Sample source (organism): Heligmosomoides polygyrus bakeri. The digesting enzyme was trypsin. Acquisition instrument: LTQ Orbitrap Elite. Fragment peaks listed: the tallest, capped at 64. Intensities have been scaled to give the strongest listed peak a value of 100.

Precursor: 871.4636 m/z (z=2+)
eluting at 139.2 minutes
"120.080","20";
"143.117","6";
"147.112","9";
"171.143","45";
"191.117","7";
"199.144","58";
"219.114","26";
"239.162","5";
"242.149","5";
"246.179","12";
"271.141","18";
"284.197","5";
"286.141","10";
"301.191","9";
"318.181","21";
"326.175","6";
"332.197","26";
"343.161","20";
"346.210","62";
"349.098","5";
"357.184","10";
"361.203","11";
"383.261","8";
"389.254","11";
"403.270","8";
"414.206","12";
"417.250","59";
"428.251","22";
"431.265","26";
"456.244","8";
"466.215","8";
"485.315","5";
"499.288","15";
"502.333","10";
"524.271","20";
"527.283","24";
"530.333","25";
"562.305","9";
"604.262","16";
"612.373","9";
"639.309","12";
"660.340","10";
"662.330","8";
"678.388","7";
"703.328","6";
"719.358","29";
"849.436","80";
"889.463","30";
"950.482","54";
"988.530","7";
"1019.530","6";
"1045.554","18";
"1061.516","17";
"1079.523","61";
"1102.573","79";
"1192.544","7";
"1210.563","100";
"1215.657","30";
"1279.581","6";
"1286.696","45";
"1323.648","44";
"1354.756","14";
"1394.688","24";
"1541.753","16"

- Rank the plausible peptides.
  GLDGIAIGGVGIGPVGC[Methylthio]IK
Match confidence: high, 90%

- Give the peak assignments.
  a2 (143.117) | y1 (147.112) | int. GIA (242.149) | int. GGVG (271.141) | b3 (286.141) | b4 (343.161) | a5 (428.251) | b5 (456.244) | y4 (466.215) | a6 (499.288) | b6 (527.283) | y6 (662.330) | y7 (719.358) | y9 (889.463) | y10 (988.530) | y11 (1045.554) | y12 (1102.573) | y13 (1215.657) | y14 (1286.696)